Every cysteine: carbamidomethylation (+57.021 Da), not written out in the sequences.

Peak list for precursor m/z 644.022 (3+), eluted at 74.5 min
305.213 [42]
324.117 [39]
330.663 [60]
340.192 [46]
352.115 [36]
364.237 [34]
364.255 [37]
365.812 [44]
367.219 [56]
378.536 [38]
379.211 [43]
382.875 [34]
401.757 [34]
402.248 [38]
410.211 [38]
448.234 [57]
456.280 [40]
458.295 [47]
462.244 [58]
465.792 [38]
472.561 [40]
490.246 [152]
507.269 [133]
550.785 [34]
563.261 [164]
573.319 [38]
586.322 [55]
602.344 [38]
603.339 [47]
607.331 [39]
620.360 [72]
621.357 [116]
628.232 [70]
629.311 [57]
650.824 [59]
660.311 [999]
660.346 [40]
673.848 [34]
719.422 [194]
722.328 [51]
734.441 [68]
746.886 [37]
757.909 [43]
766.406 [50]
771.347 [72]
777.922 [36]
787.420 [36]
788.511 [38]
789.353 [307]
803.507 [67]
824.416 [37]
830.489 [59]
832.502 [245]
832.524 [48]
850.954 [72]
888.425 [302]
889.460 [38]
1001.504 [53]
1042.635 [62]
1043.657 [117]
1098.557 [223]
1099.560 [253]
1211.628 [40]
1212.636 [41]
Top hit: VLQQIHLPIVEPDICR
Match probability: 0.99
Elemental formula: C86H144N24O24S
Backbone bonds with an ion: 8 of 15
Measured neutral mass: 1929.044 Da
Fragment assignments:
  448.234 y3
  563.261 y4
  660.311 y5
  330.663 y5^2
  789.353 y6
  888.425 y7
  1001.504 y8
  1098.557 y9
  1211.628 y10
  719.422 b6
  832.502 b7
  1042.635 b9
  771.347 y6-H2O
  850.954 y14-NH3^2
  456.280 b8-H2O^2
  507.269 internal-QQIH
  1099.560 y9+i
  1212.636 y10+i

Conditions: Digestion enzyme: trypsin. What were the spectra measured on? timsTOF Pro.